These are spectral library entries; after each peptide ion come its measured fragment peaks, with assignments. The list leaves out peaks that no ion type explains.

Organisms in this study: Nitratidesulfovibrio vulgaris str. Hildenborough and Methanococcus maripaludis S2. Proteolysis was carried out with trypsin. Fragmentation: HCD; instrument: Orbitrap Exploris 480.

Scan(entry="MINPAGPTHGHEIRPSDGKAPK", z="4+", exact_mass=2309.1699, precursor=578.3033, MZ=[104.053,129.103,147.113,212.104,217.138,226.157,228.135,244.167,245.133,283.142,315.204,359.175,488.760,489.012,500.322,534.815,576.306,595.315,618.992,651.345,689.359,696.377,764.906,863.957,883.467,892.470,927.990,976.510], relInt=[221,152,58,107,999,70,72,281,243,43,65,133,118,120,72,107,62,305,197,873,288,85,82,186,53,289,118,48], ann=["imm M","y1-18","y1","int NP","a2","y2-18","int IN","y2","b2","int NPA","y3","b3","y19^4","y19^4 iso1","y5","y10^2","y16^3","y17^3","y18^3","y19^3","y20^3","y13^2","y14^2","y16^2","y17-18^2","y17^2","y18^2","y19^2"])
Reliability: confident, 99%

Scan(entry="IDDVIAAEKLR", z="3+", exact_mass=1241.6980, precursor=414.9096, MZ=[157.134,175.120,185.130,185.165,187.108,201.124,203.068,213.161,215.104,229.119,231.062,288.204,308.694,328.188,330.131,344.147,344.212,399.226,400.754,443.214,450.289,507.802,545.343,565.317,599.355,616.380,669.403,670.397,687.417,783.479,800.502,899.574], relInt=[30,57,35,44,106,98,27,23,79,70,147,38,37,40,328,40,132,12,240,66,97,93,123,257,10,400,14,27,999,13,513,35], ann=["int IA-28","y1","int IA","int VI-28","int DV-28","a2","int DD-28","int VI","int DV","b2","int DD","y2","y5^2","int DVI","int DDV","b3","y6^2","int DVIA","y7^2","b4","y8^2","y9^2","y4","y10^2","y5-17","y5","y6-18","y6-17","y6","y7-17","y7","y8"])
Reliability: confident, 99%

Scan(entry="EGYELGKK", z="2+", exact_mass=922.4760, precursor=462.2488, MZ=[102.055,129.103,130.087,136.076,147.113,159.077,169.062,332.228,397.722,445.315,453.242,556.343,574.359,737.418,794.436,923.481], relInt=[156,641,355,755,613,568,141,358,121,436,999,111,303,116,227,224], ann=["a1","y1-18","y1-17","imm Y","y1","a2","b2-18","y3","y7^2","y4","precursor-18^2","y5-18","y5","y6","y7","precursor"])
Reliability: confident, 99%

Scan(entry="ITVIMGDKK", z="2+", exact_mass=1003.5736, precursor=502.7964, MZ=[101.108,104.053,129.103,130.087,147.113,187.145,197.130,215.140,275.209,296.198,314.210,395.731,432.192,446.255,447.261,578.299,691.384,790.452,891.500], relInt=[67,70,999,109,379,357,191,295,214,220,96,66,58,102,138,435,589,703,478], ann=["imm K","imm M","y1-18","y1-17","y1","a2","b2-18","b2","y2","b3-18","b3","y7^2","int MGDK","y8^2","y4","y5","y6","y7","y8"])
Reliability: confident, 99%